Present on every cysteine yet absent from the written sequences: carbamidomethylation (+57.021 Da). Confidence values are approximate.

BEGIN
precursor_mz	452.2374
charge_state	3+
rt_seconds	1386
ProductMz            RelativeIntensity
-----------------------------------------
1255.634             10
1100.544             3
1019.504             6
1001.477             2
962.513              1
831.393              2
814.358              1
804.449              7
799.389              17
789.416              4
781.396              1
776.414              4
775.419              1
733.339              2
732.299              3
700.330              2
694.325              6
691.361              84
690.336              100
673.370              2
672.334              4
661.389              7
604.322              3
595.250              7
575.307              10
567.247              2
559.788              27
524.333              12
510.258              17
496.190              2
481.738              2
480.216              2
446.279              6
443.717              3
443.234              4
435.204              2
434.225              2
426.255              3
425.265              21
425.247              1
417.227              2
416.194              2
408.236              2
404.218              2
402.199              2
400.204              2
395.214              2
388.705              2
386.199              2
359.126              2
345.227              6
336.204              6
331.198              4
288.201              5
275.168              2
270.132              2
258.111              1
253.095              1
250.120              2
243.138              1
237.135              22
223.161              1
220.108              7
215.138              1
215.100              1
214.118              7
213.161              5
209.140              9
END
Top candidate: VHVGGEDHVHLR (99%)
Mass error: +0.1 ppm | Intensity explained: 36% | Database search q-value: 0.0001 | Precursor neutral mass: 1353.690 Da
Identified fragments: a2 at 209.140, internal-VGG at 214.118, b2 at 237.135, y2 at 288.201, y5^2 at 331.198, b3 at 336.204, y6^2 at 388.705, y3-NH3 at 408.236, b8^2 at 416.194, y3 at 425.265, y8^2 at 481.738, y9^2 at 510.258, y4 at 524.333, y10^2 at 559.788, y5 at 661.389, b7 at 694.325, y6 at 776.414, y9-H2O at 1001.477, y9 at 1019.504, y10-H2O at 1100.544, y11 at 1255.634

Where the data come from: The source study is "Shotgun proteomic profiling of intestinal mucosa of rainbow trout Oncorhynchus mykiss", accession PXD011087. The sample material stems from Oncorhynchus mykiss. Recorded for this sample: material: posterior intestinal mucosa; treatment: Yersinia ruckeri biotype 1 (CSF007-82) bath exposure; time: 3 days post exposure; extract: FASP tryptic digest. Digestion enzyme: trypsin. Acquisition instrument: TripleTOF 5600.